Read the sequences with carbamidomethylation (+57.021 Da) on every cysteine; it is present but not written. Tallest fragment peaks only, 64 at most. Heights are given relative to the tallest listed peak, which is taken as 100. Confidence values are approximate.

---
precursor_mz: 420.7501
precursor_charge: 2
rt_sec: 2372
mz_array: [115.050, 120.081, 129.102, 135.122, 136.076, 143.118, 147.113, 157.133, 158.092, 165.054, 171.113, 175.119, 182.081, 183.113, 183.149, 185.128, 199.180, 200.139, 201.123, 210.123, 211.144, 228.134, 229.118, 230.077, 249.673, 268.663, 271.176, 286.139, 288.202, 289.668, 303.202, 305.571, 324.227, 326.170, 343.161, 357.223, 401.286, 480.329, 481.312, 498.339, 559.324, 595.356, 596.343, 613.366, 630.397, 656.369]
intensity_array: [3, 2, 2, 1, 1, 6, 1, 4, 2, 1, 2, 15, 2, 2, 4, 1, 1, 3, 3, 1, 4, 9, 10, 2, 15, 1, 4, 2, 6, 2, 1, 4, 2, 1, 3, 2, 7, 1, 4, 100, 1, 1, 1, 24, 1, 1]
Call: GGIDPILR (prob. 99%)
Elemental formula: C37H65N11O11 | Precursor error: -1.0 ppm | Matched intensity: 87% | Backbone bonds with an ion: 6 of 7 | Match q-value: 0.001 | Order not fixed by the main ion series: none
Assigned peaks:
b2 115.050
GI-28 internal 143.118
y1-17 158.092
GI internal 171.113
y1 175.119
PI-28 internal 183.149
a3 200.139
ID-28 internal 201.123
b3-18 210.123
PI internal 211.144
b3 228.134
ID internal 229.118
y4^2 249.673
y2-17 271.176
GID internal 286.139
y2 288.202
PIL internal 324.227
IDP internal 326.170
b4 343.161
y3 401.286
y4-18 480.329
y4-17 481.312
y4 498.339
y5-18 595.356
y5-17 596.343
y5 613.366

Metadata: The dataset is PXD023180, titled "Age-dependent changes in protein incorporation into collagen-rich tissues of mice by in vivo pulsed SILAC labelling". The material is from Mus musculus. Sample conditions: treatment: pulsed SILAC heavy lysine diet. Cleaved with trypsin. MS/MS fragmentation: HCD.